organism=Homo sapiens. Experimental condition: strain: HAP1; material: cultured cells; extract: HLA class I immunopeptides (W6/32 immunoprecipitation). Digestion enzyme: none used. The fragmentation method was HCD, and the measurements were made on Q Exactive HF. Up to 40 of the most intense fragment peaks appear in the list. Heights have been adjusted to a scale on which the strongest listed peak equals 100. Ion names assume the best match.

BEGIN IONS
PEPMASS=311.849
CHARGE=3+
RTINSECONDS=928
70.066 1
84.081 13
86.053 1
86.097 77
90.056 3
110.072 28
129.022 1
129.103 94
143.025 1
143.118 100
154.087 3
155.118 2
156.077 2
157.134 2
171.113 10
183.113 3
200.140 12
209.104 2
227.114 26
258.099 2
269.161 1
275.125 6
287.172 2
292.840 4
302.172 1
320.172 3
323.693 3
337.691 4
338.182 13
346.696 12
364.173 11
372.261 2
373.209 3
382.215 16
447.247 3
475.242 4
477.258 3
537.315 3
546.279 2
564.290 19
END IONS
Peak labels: 90.056 -> y1+ +A, 227.114 -> y2+ +H, 364.173 -> y3+ +H, 477.258 -> y4+ +I, 564.290 -> y5+ +S, 346.696 -> y6++ +K, 382.215 -> y7++ +A, 292.840 -> y8+++ +L, 171.113 -> b2+ +GL, 209.104 -> y2-H2O+, 546.279 -> y5-H2O+, 337.691 -> y6-H2O++, 338.182 -> y6-NH3++, 373.209 -> y7-H2O++, 143.118 -> a2+, 200.140 -> int AK, 269.161 -> int AKS-H2O, 275.125 -> int HH, 287.172 -> int AKS, 475.242 -> int SIHH, 84.081 -> immonium K-NH3, 86.097 -> immonium L/I, 110.072 -> immonium H
Candidate sequences:
* GLAKSIHHA (0.99)
Mods: none
Matched intensity: 74%
Protein's organism: Homo sapiens
Precursor neutral mass: 932.525 Da
Order taken from the database: none